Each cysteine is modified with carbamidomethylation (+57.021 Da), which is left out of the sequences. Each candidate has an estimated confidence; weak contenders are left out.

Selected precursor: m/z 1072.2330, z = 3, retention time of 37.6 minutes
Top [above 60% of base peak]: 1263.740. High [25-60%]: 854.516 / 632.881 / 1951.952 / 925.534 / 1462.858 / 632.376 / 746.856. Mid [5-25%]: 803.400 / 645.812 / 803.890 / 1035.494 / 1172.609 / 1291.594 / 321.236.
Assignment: SERPTTAAYVTSNNIFAQPQIAPAQAVLQK 60%
Measured neutral mass: 3213.677 Da
Fragment ions:
y12 2+: 632.38
b14 2+: 746.86
b15 2+: 803.40
y8: 854.52
y9: 925.53
y12: 1263.74
y14: 1462.86
b18: 1951.95

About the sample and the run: Organism: Ferrimicrobium acidiphilum DSM 19497. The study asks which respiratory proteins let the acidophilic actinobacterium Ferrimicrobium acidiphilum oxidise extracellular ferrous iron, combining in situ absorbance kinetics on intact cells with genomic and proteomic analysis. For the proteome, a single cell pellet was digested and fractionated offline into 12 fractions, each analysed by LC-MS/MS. Proteins were proteolysed with trypsin. Spectra from Orbitrap Fusion, fragmentation method HCD.